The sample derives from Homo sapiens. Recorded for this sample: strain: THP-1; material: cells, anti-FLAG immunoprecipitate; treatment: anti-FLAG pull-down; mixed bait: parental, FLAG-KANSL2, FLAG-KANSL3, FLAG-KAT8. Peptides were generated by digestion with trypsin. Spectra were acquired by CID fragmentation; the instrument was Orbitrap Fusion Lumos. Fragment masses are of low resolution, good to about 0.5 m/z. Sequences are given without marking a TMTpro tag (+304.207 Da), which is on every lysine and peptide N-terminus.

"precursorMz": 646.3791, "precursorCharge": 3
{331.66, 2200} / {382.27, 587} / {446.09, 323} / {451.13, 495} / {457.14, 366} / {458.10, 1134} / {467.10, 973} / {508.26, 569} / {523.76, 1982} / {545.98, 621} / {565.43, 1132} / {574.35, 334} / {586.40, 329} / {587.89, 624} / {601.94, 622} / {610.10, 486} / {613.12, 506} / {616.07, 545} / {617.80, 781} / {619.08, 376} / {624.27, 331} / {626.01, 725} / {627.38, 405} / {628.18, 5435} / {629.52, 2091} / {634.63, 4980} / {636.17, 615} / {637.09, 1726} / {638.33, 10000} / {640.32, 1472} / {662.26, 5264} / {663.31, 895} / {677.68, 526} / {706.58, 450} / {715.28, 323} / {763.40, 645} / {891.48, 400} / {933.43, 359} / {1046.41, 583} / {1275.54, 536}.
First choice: ADLESLLQTPGGK
Reliability: firm
Elemental formula: C73[13C]14H147N17[15N]4O27 | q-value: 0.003 | From protein: Condensin-2 complex subunit G2 (NCAPG2, Q86XI2) | Residues: 797-809 | Taxon: Homo sapiens | Precursor neutral mass: 1936.115 Da
Annotated peaks: 638.33 -> b9^2; 662.26 -> y4; 331.66 -> y4^2; 629.52 -> b9-H2O^2; 523.76 -> b7^2; 640.32 -> precursor-H2O^3; 458.10 -> b6-H2O^2; 565.43 -> y3; 467.10 -> b6^2; 663.31 -> y4 13C; 763.40 -> y5; 587.89 -> b8^2; 382.27 -> y5^2; 1046.41 -> b7; 508.26 -> y2; 1275.54 -> b9; 451.13 -> y1; 891.48 -> y6; 933.43 -> b6; 446.09 -> y6^2